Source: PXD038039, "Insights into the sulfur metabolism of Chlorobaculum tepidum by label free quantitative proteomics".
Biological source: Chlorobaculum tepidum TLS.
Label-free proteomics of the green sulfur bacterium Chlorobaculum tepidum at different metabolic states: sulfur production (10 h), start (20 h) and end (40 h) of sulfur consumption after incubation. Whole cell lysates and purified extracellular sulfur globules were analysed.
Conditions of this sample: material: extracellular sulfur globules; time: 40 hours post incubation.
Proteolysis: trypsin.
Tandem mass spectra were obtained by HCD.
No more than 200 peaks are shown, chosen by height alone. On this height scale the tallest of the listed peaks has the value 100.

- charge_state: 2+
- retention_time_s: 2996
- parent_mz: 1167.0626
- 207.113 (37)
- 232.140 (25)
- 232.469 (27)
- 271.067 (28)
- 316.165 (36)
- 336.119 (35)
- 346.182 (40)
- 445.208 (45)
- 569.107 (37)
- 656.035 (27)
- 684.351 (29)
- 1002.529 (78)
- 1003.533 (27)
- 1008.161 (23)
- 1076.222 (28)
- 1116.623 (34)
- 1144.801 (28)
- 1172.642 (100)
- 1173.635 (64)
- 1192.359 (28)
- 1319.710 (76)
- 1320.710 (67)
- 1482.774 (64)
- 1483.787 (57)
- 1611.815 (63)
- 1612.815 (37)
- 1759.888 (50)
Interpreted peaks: 232.14 -> y2 +GR; 346.18 -> y3 +N; 1002.53 -> y9; 1172.64 -> y11 +GI; 1319.71 -> y12 +F; 1482.77 -> y13 +Y; 1611.82 -> y14 +E; 207.11 -> a2; 316.17 -> internal PAF; 336.12 -> internal YGD; 445.21 -> internal PAFE; 1003.53 -> y9 M+1; 1320.71 -> y12 M+1; 1483.79 -> y13 M+1; 1612.82 -> y14 M+1
Peptide matches: {"AYGDPAFEYFGINTSQLINGR": 0.90}
Mods: none | Formula: C106H153N27O33 | Share of listed intensity explained: 66% | Cleavages seen: 7 of 20 | From protein: Amine oxidase domain-containing protein (CT1357, Q8KCQ6) | Location: 69-89 | Species: Chlorobaculum tepidum | Measured neutral mass: 2332.111 Da